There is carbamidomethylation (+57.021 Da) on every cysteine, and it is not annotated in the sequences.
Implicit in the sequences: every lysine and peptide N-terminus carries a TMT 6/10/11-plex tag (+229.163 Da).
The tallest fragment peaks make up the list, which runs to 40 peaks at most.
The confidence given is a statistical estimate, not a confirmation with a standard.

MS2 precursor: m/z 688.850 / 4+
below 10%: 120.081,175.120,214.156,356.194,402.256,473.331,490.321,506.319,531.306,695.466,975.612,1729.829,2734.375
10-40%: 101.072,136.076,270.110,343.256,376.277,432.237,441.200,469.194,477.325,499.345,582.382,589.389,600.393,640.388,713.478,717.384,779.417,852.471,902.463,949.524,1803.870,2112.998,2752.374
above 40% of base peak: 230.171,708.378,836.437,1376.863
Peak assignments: 836.437 [b6], 230.171 [whole tag], 708.378 [b4], 376.277 [y1], 949.524 [b7], 640.388 [y3], 2752.374 [precursor], 477.325 [y2], 2112.998 [b18], 779.417 [b5], 1803.870 [y14], 343.256 [b1], 136.076 [imm. Y], 101.072 [imm. Q], 506.319 [b2]
Sequence: IYSDAGIVQISPSSTNPDYTK plus a calcium ion in place of two protons (+37.947 Da), site not determined
Match probability: 40%
Could also be: nothing close
Precursor neutral mass: 2751.371 Da

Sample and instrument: Taxon: Cupriavidus necator H16. Sample conditions: strain: H16; material: cells. The peptides result from digestion with trypsin. Instrument for these spectra: Q Exactive. These are deconvoluted peaks, so an ion of higher charge, the precursor included, can appear at its 1+ m/z.